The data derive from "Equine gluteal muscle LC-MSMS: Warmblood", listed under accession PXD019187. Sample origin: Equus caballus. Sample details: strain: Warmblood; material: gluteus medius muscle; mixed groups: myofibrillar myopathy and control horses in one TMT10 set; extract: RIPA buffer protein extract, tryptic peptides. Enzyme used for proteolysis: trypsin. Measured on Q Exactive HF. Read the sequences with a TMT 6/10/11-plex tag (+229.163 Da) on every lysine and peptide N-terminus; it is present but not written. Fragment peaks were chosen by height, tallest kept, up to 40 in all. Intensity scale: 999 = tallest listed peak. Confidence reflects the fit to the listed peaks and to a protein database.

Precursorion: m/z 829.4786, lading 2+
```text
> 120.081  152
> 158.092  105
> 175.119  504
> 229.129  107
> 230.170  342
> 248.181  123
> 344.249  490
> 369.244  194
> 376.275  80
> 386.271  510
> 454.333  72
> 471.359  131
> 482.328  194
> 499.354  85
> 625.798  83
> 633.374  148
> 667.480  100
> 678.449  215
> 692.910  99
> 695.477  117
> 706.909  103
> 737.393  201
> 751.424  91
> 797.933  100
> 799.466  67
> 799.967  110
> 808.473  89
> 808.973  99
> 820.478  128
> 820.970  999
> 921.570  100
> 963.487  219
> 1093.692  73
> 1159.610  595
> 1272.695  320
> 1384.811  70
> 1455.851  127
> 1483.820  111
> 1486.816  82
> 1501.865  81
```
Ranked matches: {"RLPVPESISGFAR": "confident, 99%"}
Modifications: only the fixed ones | Elemental formula: C72[13C]4H125N20[15N]O20 | Calculated monoisotopic mass: 1656.9514 Da | Matched intensity: 71% | Bonds covered: 7 of 12 | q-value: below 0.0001 | Protein match: CDGSH iron-sulfur domain-containing protein 2 (CISD2, A0A9L0TJ72) | Measured neutral mass: 1656.943 Da | Order not shown by the fragments: P3-V4, P5-E6, S7-G10
What each peak is: {"120.081": "imm(F)", "158.092": "y1-NH3", "175.119": "y1", "229.129": "y2-NH3", "230.170": "cleaved tag", "386.271": "b1", "471.359": "a2", "482.328": "b2-NH3", "499.354": "b2", "633.374": "b10++", "667.480": "a4", "678.449": "b4-NH3", "695.477": "b4", "706.909": "b11++", "737.393": "y7", "820.478": "p-H2O++", "820.970": "p-NH3++", "921.570": "b6", "963.487": "y9", "1159.610": "y11", "1272.695": "y12"}